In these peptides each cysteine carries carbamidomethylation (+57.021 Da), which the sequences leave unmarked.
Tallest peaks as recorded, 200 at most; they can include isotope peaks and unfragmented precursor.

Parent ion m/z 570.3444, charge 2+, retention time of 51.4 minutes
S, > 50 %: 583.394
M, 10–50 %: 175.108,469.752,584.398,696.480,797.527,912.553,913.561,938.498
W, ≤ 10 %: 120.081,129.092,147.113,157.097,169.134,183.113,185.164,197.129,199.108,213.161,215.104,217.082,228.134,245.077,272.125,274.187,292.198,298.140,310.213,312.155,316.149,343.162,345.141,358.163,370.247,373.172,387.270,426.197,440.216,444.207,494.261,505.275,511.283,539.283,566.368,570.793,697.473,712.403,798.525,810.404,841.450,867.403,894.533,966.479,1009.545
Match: AGVDTIPVIVR
Estimated probability: 99%
Close rivals: nothing close
Modifications: none; Precursor mass error: +2.8 ppm; Matched intensity: 75%; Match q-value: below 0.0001; Protein: ParB, chromosome partitioning protein ParB (parB, Q57AK0); Protein's organism: Brucella abortus; Precursor neutral mass: 1138.674 Da
Interpreted peaks: y2 (274.187), y3 (387.270), y5 (583.394), y5++ (292.198), y6 (696.480), y7 (797.527), y8 (912.553), b3 (228.134), b4 (343.162), b5 (444.207), y3-NH3 (370.247), y5-NH3 (566.368), y8-H2O (894.533), b5-H2O (426.197), b6-H2O (539.283), int(GV) (157.097), int(PV-CO) (169.134), int(VI-CO) (185.164), int(PV) (197.129), int(VI) (213.161), int(VD) (215.104), int(DT) (217.082), int(GVD) (272.125), int(VDT-H2O) (298.140), int(IPV) (310.213), int(VDT) (316.149), int(GVDT) (373.172), y5 isotope (584.398), y7 isotope (798.525), y8 isotope (913.561)

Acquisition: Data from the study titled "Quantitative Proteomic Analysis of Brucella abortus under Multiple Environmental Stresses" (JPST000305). Sample organism: Brucella abortus. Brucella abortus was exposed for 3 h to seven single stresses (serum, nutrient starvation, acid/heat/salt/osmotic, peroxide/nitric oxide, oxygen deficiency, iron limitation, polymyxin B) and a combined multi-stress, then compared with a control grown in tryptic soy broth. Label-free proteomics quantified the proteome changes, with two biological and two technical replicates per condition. Experimental condition: strain: 104-M; material: cells. The sample was digested using trypsin. The data come from Q Exactive.